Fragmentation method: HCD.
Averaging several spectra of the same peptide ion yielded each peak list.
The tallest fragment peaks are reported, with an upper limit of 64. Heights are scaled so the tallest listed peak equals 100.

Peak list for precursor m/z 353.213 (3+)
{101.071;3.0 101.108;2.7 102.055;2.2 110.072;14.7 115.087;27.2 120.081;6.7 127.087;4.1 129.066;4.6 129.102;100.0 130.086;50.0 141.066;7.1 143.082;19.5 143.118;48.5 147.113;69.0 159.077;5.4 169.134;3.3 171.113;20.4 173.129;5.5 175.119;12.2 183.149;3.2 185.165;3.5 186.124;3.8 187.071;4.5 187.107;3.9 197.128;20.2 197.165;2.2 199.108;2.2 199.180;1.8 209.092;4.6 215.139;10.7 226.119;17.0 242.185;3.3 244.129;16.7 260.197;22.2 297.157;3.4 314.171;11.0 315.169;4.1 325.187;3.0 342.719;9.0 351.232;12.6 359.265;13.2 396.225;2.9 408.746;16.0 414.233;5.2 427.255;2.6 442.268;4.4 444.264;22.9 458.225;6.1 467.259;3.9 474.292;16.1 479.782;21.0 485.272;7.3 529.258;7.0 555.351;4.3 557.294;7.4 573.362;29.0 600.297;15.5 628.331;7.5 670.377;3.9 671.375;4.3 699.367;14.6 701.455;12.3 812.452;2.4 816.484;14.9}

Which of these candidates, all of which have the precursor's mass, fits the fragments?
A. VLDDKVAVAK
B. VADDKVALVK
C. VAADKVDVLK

The answer is VAADKVDVLK, option C. The matched b and y ions number 3 for A, 9 for B and 14 for C.

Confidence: 0.99
Interpreted peaks:
immonium K	101.108
internal AA-CO	115.087
y1-H2O	129.102
y1-NH3	130.086
internal AA	143.082
a2	143.118
y1	147.113
internal AD-CO	159.077
b2	171.113
internal AD	187.071
y2-H2O	242.185
internal DK	244.129
y2	260.197
internal VDV	314.171
internal ADK	315.169
y6-NH3++	342.719
y6++	351.232
y3	359.265
y7++	408.746
internal ADKV	414.233
internal VDVL	427.255
internal KVDV	442.268
y8++	444.264
internal DKVD	458.225
b5-H2O	467.259
y4	474.292
y9++	479.782
b5	485.272
y5-H2O	555.351
y5	573.362
a7	671.375
b7	699.367
y6	701.455
y7	816.484